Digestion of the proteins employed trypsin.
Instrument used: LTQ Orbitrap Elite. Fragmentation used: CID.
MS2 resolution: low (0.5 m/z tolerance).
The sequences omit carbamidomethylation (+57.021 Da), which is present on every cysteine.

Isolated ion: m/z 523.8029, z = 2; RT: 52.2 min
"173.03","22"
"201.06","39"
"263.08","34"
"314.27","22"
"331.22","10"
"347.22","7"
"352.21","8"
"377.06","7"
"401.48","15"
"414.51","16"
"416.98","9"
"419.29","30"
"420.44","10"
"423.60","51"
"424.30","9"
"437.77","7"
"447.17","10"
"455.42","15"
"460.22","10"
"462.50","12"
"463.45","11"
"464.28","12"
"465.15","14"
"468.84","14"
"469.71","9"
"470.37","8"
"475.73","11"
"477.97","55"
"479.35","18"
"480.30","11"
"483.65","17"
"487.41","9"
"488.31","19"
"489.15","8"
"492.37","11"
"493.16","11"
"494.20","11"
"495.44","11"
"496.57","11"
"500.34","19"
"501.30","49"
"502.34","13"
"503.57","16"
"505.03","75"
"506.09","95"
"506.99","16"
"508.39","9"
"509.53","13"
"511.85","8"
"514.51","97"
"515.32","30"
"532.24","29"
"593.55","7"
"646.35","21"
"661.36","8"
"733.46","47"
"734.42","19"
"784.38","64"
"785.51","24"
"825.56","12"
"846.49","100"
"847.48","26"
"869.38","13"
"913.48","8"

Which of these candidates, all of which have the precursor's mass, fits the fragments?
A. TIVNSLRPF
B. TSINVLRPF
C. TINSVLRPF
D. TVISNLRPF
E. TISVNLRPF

Choice D (TVISNLRPF). Matched b and y ions per candidate: 8 for A, 5 for B, 6 for C, 12 for D and 8 for E.

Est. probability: 0.99
Identified fragments: y7 at 846.49 | parent-H2O 2+ at 514.51 | b7 at 784.38 | y7 2+ at 423.60 | y6 at 733.46 | b2 at 201.06 | y2 at 263.08 | y3 at 419.29 | y4 at 532.24 | y7 isotope at 847.48 | b7 isotope at 785.51 | a2 at 173.03 | b3 at 314.27 | y5 at 646.35 | y6 isotope at 734.42 | y3 isotope at 420.44